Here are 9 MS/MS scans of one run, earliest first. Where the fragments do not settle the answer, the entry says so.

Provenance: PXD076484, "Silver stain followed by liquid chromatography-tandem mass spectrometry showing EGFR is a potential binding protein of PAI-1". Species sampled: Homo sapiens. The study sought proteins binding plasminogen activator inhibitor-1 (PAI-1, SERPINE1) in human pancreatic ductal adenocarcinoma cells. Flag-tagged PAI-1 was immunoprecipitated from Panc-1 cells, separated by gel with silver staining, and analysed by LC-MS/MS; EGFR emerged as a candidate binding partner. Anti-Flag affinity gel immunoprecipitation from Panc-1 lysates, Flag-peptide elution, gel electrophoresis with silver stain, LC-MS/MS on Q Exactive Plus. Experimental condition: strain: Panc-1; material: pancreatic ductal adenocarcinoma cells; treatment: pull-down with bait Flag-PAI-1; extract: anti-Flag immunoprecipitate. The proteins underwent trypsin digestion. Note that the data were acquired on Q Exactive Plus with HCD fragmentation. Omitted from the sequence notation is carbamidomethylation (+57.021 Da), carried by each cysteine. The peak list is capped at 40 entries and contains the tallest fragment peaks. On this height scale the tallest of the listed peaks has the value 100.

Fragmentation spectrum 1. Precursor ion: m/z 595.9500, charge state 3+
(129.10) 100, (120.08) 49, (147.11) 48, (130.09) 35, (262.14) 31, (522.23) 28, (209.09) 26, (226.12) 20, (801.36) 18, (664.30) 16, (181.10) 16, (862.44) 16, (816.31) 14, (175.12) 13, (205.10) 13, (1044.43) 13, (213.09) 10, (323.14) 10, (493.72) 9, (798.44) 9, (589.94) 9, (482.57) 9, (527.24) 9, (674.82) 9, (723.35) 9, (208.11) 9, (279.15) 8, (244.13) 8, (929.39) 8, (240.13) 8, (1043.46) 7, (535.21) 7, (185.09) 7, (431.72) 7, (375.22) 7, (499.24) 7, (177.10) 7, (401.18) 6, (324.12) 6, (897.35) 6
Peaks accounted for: y1 +K 147.11, y7 862.44, y7²⁺ 431.72, y11²⁺ 674.82, y12²⁺ +P 723.35, y12³⁺ 482.57, b2 +QP 226.12, y1-H2O 129.10, y1-NH3 130.09, y7-CH4SO 798.44, b2-H2O 208.11, b2-NH3 209.09, b3-H2O 323.14, b3-NH3 324.12, b5-H2O 535.21, parent-H2O³⁺ 589.94
Hits: {"QPDPDENKPM[Oxidation]EDKVK": "strong"}
Modifications: oxidation on M10

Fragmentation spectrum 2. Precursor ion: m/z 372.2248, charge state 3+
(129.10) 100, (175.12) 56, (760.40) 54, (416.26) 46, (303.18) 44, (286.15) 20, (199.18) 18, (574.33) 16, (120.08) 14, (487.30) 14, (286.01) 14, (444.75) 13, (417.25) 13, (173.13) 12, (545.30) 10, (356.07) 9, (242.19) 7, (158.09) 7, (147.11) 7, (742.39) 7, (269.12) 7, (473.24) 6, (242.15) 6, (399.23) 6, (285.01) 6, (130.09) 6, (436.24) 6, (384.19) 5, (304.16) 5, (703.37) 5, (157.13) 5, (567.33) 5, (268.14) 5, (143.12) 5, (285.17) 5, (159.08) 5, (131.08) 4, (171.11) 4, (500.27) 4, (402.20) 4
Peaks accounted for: y1 +R 175.12, y2 +Q 303.18, y3 +L 416.26, y4 +A 487.30, y5 +S 574.33, y6 +E 703.37, y7 +G 760.40, y8²⁺ +K 444.75, y1-NH3 158.09, y2-H2O 285.17, y2-NH3 286.15, y3-NH3 399.23, y7-H2O 742.39, y8-NH3²⁺ 436.24, a2 199.18, internal SA-CO 131.08, internal SA 159.08, internal LQ 242.15, internal LK 242.19, internal KGES 402.20
Hits: {"LLKGESALQR": "very strong"}
Modifications: none

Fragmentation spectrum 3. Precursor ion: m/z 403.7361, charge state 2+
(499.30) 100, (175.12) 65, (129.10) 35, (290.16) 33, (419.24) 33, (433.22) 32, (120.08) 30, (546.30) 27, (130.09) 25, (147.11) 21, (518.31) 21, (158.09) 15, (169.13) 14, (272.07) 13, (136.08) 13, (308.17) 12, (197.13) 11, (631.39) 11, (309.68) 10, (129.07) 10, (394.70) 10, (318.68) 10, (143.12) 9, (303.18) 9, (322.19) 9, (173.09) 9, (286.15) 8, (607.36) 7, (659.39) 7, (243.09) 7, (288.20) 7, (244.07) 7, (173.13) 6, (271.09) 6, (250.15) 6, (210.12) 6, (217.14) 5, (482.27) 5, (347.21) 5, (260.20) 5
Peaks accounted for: y1 +R 175.12, b4 518.31, y1-NH3 158.09, b2-H2O 197.13, Imm-F 120.08
Hits: {"TLRFGGR": "moderate"}

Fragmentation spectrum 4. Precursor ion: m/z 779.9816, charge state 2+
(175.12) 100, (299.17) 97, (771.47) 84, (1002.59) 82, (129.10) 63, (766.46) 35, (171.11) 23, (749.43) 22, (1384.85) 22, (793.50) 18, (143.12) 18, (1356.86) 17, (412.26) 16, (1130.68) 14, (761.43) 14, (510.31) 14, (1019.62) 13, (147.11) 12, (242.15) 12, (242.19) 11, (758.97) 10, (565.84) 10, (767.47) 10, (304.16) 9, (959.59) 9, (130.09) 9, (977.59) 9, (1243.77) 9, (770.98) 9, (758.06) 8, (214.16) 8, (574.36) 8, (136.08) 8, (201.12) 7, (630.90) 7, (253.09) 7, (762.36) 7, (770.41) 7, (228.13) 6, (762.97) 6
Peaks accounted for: y1 +R 175.12, y7 766.46, y9 +PR 1019.62, y9²⁺ 510.31, y10²⁺ +K 574.36, y11²⁺ +L 630.90, b2 +AV 171.11, b3 +Q 299.17, b4 +L 412.26, b7 +KPR 793.50, b13 1384.85, y7-NH3 749.43, y9-NH3 1002.59, y10-NH3 1130.68, y10-NH3²⁺ 565.84, y11-NH3 1243.77, a2 143.12, a13 1356.86, parent-H2O²⁺ 770.98, parent-NH3²⁺ 771.47, internal QL-CO 214.16, internal VQ 228.13, internal QL 242.15, internal LK 242.19
Hits: {"AVQLKPRPPQGLVR": "strong"}
Modifications: none

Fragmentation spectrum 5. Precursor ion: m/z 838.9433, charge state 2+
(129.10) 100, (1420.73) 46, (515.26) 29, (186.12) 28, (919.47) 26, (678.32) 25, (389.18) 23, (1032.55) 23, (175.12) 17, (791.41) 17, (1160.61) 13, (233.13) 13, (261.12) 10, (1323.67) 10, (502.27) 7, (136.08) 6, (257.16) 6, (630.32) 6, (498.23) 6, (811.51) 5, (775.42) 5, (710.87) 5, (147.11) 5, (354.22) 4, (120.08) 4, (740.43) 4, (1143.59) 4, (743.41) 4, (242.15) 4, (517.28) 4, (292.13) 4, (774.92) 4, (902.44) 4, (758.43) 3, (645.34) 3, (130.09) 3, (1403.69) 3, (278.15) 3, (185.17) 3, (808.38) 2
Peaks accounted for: y1 +R 175.12, y4 +PNE 515.26, y5 +Y 678.32, y6 +I 791.41, y7 +Q 919.47, y8 +L 1032.55, y9 +Q 1160.61, y10 +Y 1323.67, y11 +P 1420.73, y11²⁺ 710.87, y12²⁺ +K 774.92, b3 +AGK 257.16, b4 +P 354.22, b5 +Y 517.28, b6 +Q 645.34, b7 +L 758.43, y4-NH3 498.23, y7-NH3 902.44, y9-NH3 1143.59, y11-NH3 1403.69, internal GK 186.12, internal PY-CO 233.13, internal QL 242.15, internal PY 261.12, internal YQ 292.13, internal PYQ 389.18, internal PYQL 502.27, internal PYQLQ 630.32, internal PYQLQI 743.41, Imm-Y 136.08, y12²⁺+i 775.42
Hits: {"AGKPYQLQIYPNER": "very strong"}
Modifications: none

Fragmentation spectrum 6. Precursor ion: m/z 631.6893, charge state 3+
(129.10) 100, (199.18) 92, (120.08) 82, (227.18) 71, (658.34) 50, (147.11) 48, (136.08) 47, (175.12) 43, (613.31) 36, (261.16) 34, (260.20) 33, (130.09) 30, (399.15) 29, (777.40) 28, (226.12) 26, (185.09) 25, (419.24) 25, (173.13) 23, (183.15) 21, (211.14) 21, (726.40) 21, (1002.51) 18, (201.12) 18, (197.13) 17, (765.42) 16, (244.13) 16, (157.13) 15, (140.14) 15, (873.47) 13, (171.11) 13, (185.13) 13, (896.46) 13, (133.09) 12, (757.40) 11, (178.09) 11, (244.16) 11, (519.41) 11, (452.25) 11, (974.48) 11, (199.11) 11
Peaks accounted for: y1 +K 147.11, y2 +L 260.20, y6 658.34, y14²⁺ 777.40, b2 +II 227.18, y1-H2O 129.10, y1-NH3 130.09, a2 199.18, internal PGED 399.15, internal PPEK 452.25
Hits: {"IILPPEKELAMPGEDLK": "strong"}
Modifications: none

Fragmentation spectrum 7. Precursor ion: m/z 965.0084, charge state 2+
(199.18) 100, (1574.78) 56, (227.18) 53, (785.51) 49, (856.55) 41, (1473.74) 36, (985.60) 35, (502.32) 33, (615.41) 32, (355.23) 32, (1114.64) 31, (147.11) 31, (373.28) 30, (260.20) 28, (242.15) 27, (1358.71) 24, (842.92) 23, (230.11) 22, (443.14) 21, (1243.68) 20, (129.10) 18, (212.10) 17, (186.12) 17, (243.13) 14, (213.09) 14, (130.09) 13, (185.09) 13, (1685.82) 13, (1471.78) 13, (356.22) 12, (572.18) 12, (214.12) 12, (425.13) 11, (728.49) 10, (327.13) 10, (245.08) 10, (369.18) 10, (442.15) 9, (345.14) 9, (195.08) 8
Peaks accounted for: y1 +K 147.11, y2 +L 260.20, y3 +L 373.28, y4 +E 502.32, y5 +L 615.41, y6 +L 728.49, y7 +G 785.51, y8 +A 856.55, y9 +E 985.60, y10 +E 1114.64, y11 +E 1243.68, y12 +D 1358.71, y13 +D 1473.74, y14 +T 1574.78, b2 +LL 227.18, b3 +Q 355.23, y1-H2O 129.10, y1-NH3 130.09, y15-NH3 1685.82, y15-H2O²⁺ 842.92, a2 199.18, internal QT-H2O 212.10, internal QT 230.11, internal LQ 242.15, internal LE 243.13, internal DE 245.08, internal QTD-H2O 327.13, internal QTD 345.14, internal LLE 356.22
Hits: {"LLQTDDEEEAGLLELLK": "very strong"}
Modifications: none

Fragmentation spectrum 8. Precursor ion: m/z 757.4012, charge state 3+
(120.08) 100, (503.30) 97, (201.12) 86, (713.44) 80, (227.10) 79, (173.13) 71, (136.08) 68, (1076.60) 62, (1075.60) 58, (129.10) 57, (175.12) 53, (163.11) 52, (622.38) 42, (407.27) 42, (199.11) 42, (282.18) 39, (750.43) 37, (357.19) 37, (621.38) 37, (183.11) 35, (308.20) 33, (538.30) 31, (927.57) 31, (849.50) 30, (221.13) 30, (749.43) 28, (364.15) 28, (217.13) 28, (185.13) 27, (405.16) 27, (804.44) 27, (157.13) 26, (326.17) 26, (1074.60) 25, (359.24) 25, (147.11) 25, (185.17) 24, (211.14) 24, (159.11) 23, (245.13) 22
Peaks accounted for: y1 +K 147.11, y4 +PMK 503.30, y6 +PL 713.44, y8 +TL 927.57, y13²⁺ 804.44, b2 +IS 201.12, y1-H2O 129.10, b2-H2O 183.11, b3-H2O 282.18, a2 173.13, internal PLP 308.20, internal PMK 357.19, internal TFD 364.15, internal PFC 405.16, Imm-F 120.08, Imm-Y 136.08
Hits: {"ISVTFDPFCYLTLPLPMKK": "strong"}
Modifications: only the fixed ones

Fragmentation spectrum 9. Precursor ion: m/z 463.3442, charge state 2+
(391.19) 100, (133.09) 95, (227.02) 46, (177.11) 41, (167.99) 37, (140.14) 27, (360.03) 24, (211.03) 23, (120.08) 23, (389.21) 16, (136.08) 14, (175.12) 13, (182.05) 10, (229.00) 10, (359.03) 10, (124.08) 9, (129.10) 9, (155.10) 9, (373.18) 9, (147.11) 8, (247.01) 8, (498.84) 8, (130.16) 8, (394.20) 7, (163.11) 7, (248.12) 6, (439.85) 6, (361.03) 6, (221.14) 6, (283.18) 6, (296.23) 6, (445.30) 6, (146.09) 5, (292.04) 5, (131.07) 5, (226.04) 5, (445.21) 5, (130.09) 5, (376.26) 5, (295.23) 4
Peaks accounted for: none made
Hits: no peptide assigned